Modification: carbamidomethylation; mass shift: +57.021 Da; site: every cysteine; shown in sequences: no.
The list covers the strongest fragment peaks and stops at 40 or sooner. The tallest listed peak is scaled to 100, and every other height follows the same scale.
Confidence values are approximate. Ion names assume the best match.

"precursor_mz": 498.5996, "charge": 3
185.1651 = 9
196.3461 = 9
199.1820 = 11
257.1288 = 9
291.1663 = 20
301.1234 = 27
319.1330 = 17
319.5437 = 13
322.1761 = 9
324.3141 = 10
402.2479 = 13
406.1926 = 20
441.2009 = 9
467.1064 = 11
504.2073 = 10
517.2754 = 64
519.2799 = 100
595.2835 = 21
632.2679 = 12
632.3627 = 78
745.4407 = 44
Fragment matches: 291.1663 y3 +GSK, 406.1926 y4 +N[Deamidated], 519.2799 y5 +L, 632.3627 y6 +I, 745.4407 y7 +I, 632.2679 b6-H2O
Likeliest peptide: SAENTFVIILN[Deamidated]GSK, 90%
Modified residues: deamidation on N11; Calculated monoisotopic mass: 1492.7773 Da; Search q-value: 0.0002; Species: Caenorhabditis elegans; Order taken from the database: S1-V7, G12-K14

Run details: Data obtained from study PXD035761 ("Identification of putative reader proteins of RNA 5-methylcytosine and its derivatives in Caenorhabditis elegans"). The biological material was derived from Caenorhabditis elegans. Sample details: material: whole worm lysate, RNA bait pulldown; time: gravid adult; medium: NGM plates with E. coli HB101. The sample was digested using trypsin. Acquired on Q Exactive. Where isotope peaks gave a fragment's charge, it was converted to its singly charged m/z.